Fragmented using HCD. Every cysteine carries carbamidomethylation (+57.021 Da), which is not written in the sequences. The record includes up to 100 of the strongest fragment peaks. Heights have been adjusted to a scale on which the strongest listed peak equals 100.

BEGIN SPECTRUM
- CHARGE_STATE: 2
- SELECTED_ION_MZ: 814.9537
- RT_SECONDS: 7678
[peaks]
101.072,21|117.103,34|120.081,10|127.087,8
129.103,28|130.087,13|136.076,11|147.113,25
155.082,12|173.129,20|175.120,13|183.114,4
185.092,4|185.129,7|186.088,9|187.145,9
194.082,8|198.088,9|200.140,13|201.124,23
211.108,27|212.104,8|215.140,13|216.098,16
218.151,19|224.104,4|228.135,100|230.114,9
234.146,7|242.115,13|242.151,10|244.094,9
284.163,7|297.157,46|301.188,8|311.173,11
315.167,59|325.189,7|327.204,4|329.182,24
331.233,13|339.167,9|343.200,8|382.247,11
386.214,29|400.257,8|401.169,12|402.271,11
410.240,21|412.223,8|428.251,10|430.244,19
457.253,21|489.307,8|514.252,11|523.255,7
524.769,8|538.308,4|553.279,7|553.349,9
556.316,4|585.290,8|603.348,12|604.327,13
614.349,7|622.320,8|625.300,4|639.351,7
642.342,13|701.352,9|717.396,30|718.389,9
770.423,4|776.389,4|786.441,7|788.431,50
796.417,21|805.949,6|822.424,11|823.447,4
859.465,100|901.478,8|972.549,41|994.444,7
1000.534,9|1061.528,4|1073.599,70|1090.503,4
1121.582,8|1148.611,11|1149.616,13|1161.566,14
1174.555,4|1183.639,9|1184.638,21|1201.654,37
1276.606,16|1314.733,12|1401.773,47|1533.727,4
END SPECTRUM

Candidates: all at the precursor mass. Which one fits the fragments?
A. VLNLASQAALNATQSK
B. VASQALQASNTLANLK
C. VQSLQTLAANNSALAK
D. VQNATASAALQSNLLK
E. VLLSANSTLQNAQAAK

C, namely VQSLQTLAANNSALAK.

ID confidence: almost certain, 99%
Fragment annotation: y(1) = 147.11, y(2) = 218.15, y(3) = 331.23, y(4) = 402.27, y(5) = 489.31, y(6) = 603.35, y(7) = 717.40, y(8) = 788.43, y(9) = 859.47, y(10) = 972.55, y(11) = 1073.60, y(12) = 1201.65, y(13) = 1314.73, y(14) = 1401.77, b(2) = 228.14, b(3) = 315.17, b(4) = 428.25, b(5) = 556.32, y(1)-H2O = 129.10, y(1)-NH3 = 130.09, y(2)-NH3 = 201.12, y(8)-H2O = 770.42, y(12)-H2O = 1183.64, y(12)-NH3 = 1184.64, b(2)-NH3 = 211.11, b(3)-H2O = 297.16, b(4)-H2O = 410.24, b(6)-H2O = 639.35, a(2) = 200.14, a(4) = 400.26, precursor-H2O^2 = 805.95, int(LA) = 185.13, int(AN) = 186.09, int(TL-CO) = 187.15, int(QS-H2O) = 198.09, int(QT-H2O) = 212.10, int(TL) = 215.14, int(QS) = 216.10, int(QT) = 230.11, int(LQ) = 242.15, int(QSL-H2O) = 311.17, int(LQT-H2O) = 325.19, int(QSL) = 329.18, int(LQT) = 343.20, imm Q = 101.07